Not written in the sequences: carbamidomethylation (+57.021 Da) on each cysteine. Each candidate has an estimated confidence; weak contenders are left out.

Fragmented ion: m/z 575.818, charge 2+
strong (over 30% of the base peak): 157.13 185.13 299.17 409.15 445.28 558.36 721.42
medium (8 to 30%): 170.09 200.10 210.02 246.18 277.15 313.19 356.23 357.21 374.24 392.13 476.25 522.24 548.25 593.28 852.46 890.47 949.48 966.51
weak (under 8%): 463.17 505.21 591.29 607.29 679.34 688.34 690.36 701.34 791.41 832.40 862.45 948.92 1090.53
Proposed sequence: ALNMYIAQVK, probability 99%
Modified residues: none | Chemical formula: C52H87N13O14S | Calculated monoisotopic mass: 1149.6216 Da | Share of listed intensity explained: 85% | Cleavages seen: 7 of 9 | Precursor neutral mass: 1149.621 Da | Order not shown by the fragments: A1-L2, V9-K10
Peaks accounted for: [(246.18, "y2"), (374.24, "y3"), (445.28, "y4"), (558.36, "y5"), (721.42, "y6"), (852.46, "y7"), (966.51, "y8"), (185.13, "b2"), (299.17, "b3"), (593.28, "b5"), (356.23, "y3-H2O"), (357.21, "y3-NH3"), (949.48, "y8-NH3"), (688.34, "b6-H2O"), (157.13, "a2"), (200.10, "int. AQ"), (277.15, "int. YI"), (313.19, "int. IAQ"), (409.15, "int. NMY"), (476.25, "int. YIAQ"), (522.24, "int. LNMY")]

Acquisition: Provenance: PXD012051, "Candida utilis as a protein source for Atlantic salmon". Origin (species): Salmo salar. Sample details: material: blood plasma. Proteolysis: trypsin. Instrument for these spectra: Q Exactive.